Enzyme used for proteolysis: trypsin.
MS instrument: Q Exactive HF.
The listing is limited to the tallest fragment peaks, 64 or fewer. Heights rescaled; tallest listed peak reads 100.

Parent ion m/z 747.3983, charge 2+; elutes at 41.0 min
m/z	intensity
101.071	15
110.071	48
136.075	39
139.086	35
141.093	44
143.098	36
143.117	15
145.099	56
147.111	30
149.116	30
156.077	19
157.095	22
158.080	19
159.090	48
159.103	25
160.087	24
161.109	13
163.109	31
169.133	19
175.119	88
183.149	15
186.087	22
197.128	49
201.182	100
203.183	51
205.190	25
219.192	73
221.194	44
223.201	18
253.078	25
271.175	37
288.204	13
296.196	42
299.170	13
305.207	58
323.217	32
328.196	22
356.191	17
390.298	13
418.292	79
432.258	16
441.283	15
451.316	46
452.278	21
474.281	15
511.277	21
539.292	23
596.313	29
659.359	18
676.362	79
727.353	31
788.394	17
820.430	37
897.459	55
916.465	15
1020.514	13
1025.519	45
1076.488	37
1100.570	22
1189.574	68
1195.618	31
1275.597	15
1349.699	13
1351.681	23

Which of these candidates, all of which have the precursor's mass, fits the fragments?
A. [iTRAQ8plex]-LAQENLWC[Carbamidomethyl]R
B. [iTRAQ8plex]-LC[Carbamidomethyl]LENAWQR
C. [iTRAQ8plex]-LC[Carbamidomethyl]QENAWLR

Candidate C: [iTRAQ8plex]-LC[Carbamidomethyl]QENAWLR. The number of matched b and y ions is 3 for A, 4 for B and 9 for C.

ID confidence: confident, 99%
Peak annotations:
175.119: y1
288.204: y2
474.281: y3
659.359: y5
788.394: y6
916.465: y7
1076.488: y8
418.292: b1
1020.514: b6
271.175: y2-NH3
1189.574: b7-NH3
390.298: a1
101.071: imm. Q
159.090: imm. W